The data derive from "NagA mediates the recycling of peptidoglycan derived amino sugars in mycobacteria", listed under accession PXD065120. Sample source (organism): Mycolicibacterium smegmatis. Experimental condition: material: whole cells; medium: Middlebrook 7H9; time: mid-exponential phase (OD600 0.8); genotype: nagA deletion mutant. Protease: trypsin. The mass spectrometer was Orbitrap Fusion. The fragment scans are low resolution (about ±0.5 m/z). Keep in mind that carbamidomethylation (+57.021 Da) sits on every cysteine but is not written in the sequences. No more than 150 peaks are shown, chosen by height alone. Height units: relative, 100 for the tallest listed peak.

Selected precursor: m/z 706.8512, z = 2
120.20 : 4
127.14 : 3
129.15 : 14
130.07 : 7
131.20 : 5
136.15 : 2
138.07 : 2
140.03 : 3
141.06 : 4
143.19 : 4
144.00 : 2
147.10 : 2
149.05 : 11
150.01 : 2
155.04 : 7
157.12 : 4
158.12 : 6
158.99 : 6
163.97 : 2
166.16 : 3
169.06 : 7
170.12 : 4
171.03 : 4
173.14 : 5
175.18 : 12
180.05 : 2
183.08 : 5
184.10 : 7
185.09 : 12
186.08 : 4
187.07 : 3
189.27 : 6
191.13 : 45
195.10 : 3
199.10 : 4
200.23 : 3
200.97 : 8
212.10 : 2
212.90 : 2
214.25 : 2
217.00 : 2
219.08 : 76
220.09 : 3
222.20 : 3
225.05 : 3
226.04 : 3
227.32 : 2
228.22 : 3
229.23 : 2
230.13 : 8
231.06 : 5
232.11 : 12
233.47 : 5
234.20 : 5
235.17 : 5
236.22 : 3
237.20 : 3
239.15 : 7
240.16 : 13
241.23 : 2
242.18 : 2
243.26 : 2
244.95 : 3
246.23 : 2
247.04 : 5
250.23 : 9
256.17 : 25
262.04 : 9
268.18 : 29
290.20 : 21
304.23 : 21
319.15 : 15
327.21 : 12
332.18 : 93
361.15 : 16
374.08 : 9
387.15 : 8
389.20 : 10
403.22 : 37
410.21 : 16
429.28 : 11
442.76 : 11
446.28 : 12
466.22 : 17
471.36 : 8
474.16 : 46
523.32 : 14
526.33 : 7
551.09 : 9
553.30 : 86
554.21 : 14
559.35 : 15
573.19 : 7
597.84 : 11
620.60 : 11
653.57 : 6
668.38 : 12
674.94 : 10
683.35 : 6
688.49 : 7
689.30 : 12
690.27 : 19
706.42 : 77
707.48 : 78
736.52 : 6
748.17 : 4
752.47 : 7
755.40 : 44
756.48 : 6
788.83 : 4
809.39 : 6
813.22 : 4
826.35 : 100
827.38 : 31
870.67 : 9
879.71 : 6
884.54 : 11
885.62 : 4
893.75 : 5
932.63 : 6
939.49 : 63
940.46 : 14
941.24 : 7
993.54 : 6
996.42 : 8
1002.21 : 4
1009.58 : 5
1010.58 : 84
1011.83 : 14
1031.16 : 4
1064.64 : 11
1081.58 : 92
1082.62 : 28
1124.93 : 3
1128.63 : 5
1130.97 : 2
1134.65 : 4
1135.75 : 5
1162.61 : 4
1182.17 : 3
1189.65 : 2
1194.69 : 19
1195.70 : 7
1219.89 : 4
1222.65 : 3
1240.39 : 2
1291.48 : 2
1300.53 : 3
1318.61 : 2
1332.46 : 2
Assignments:
y1 +R 175.18
y2 +G 232.11
y4 +PH 466.22
y5 +S 553.30
y6 +D 668.38
y7 +S 755.40
y8 +A 826.35
y9 +L 939.49
y10 +A 1010.58
y11 +A 1081.58
y12 +L 1194.69
y12^2+ 597.84
b2 +M(+15.99)A 219.08
b3 +L 332.18
b4 +A 403.22
b5 +A 474.16
y1-18 157.12
y1-17 158.12
y8-17 809.39
a2 191.13
a3 304.23
a5 446.28
a6 559.35
y5 isotope 554.21
y7 isotope 756.48
y8 isotope 827.38
y9 isotope 940.46
y11 isotope 1082.62
y12 isotope 1195.70
First choice: M(+15.99)ALAALASDSPHGR [99%]
Modifications: oxidation on M1; Molecular formula: C58H97N19O20S; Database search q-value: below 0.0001; Protein match: Putative gluconeogenesis factor (MSMEI_3002, I7G8D5); Residues: 58-71; Species: Mycolicibacterium smegmatis; Neutral mass: 1411.688 Da